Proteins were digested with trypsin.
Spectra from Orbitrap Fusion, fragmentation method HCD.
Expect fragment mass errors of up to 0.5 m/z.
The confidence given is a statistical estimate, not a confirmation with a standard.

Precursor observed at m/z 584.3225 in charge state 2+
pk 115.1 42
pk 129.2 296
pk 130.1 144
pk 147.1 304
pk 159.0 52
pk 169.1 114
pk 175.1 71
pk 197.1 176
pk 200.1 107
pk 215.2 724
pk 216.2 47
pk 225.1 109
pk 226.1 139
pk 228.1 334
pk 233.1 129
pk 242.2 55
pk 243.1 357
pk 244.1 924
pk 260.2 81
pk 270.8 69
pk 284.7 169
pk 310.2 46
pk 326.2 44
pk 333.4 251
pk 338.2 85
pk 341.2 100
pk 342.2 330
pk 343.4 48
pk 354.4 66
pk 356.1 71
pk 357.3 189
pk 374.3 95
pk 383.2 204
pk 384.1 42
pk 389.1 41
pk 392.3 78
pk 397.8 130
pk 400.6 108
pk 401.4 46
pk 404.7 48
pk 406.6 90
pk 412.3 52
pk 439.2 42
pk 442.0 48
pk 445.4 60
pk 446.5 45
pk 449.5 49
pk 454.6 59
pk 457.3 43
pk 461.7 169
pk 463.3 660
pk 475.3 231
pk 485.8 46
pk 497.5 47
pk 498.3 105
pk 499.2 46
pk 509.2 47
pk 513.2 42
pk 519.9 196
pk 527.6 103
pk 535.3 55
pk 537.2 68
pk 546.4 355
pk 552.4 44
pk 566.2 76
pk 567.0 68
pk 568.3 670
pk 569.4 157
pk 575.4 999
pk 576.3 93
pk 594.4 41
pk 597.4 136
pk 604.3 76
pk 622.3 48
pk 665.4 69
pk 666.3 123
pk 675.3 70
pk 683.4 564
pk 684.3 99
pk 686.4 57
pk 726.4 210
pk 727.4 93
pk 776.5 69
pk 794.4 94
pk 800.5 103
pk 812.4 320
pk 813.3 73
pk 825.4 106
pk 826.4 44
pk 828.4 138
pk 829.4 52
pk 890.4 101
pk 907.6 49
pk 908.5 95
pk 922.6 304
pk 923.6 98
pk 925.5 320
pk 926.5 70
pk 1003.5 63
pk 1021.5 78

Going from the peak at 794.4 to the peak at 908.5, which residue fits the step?
The observed gap, 114.1, agrees with the residue mass of asparagine (N), 114.0.

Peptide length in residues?
Residue count: 10.

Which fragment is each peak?
129.2,y1-H2O+
147.1,y1+
215.2,a2+
225.1,b2-H2O+
242.2,y2-H2O+
243.1,b2+
260.2,y2+
338.2,b3-H2O+
342.2,y6++
356.1,b3+
357.3,y3-NH3+
374.3,y3+
397.8,b7++ or y7-H2O++
463.3,y8++
475.3,y4+
519.9,y9++
546.4,y5+
575.4,parent-H2O++
604.3,b5-H2O+
622.3,b5+
666.3,y6-NH3+
675.3,b6-H2O+
683.4,y6+
684.3,y6+ 13C
794.4,b7+
812.4,y7+
813.3,y7+ 13C
890.4,b8-H2O+
908.5,b8+
925.5,y8+
926.5,y8+ 13C
1003.5,b9-H2O+

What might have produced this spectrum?
EILEHATNLK
Confidence: very high, 99%